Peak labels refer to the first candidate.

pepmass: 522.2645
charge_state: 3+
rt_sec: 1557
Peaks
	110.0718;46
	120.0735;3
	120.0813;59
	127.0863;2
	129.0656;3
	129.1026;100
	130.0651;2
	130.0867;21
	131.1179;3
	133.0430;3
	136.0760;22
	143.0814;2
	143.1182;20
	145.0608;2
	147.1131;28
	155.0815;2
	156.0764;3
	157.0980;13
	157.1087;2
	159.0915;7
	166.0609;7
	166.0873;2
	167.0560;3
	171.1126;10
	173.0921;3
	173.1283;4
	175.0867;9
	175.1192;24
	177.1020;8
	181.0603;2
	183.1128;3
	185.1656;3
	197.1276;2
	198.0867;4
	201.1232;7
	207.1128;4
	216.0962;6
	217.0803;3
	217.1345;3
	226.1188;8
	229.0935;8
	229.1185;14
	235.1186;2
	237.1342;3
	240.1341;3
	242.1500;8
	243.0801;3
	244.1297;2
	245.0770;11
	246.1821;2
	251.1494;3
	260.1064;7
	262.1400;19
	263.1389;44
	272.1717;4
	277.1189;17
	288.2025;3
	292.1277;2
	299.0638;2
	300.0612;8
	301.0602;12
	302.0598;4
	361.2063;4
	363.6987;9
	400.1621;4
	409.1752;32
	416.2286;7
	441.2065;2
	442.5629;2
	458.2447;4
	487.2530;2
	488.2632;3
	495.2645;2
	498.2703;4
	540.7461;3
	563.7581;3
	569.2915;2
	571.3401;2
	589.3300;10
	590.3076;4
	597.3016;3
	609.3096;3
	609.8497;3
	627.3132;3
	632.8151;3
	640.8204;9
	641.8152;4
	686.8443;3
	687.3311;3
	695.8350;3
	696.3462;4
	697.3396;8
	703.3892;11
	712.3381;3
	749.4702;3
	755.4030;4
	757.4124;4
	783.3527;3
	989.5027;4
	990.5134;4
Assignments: a1 at 129.1026; Imm-F at 120.0813; Imm-H at 110.0718; y1 at 147.1131; y1-NH3 at 130.0867; y2 at 262.1400; b1 at 157.0980; y11^2 at 640.8204; internal QS at 216.0962; y6 at 755.4030; y3 at 361.2063; internal QS-H2O at 198.0867; y8+i at 990.5134; y12-NH3^2 at 696.3462; y4 at 498.2703; y8 at 989.5027; y10^2 at 597.3016; y12-H2O^2 at 695.8350; y5-H2O at 609.3096; y5 at 627.3132; internal HV at 237.1342; internal SGF at 292.1277; y8^2 at 495.2645; y2-H2O at 244.1297; internal SG at 145.0608
Top candidate: [+43.0058]-IQSGFSFKEHVDK [99%]
Molecular formula: C70H105N19O22; Error: +2.2 ppm; Explained intensity: 43%; Protein: Regulator of microtubule dynamics protein 3 (RMDN3, Q96TC7); Residues: 342-354; Measured neutral mass: 1563.772 Da; Stretches of unproven order: G4-F5, S6-F7

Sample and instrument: The sample originates from Homo sapiens. Digestion: trypsin. The technique used to fragment the peptides was HCD.